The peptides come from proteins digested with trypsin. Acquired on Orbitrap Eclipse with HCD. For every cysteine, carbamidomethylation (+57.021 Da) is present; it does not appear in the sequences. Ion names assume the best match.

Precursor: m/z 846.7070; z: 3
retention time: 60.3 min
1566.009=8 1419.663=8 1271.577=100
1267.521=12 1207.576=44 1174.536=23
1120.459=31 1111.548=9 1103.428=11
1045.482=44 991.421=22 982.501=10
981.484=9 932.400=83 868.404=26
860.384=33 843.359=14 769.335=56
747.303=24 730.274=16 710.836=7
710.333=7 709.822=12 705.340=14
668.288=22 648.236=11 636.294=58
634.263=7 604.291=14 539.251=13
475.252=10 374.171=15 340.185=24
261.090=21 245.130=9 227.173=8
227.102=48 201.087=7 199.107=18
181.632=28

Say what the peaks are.
1271.577 y(11)
932.400 y(8)
636.294 y(11) 2+
769.335 y(7)
227.102 int PE
1045.482 y(9)
1207.576 y(11)-CH4SO
860.384 b(8)
1120.459 b(10)
868.404 y(8)-CH4SO
340.185 int PEL
747.303 b(7)
1174.536 y(10)
991.421 b(9)
668.288 y(6)
261.090 int ME
199.107 int PE-CO
730.274 b(7)-NH3
374.171 int LME
843.359 b(8)-NH3
604.291 y(6)-CH4SO
705.340 y(7)-CH4SO
539.251 y(5)
1267.521 b(11)
709.822 y(12) 2+
1103.428 b(10)-NH3
648.236 b(6)
475.252 y(5)-CH4SO
981.484 y(9)-CH4SO
245.130 int LM
201.087 int AE

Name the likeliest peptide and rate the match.
  GNEM[Oxidation]AEVLMEFPELYTEM[Oxidation]SGTK, 99%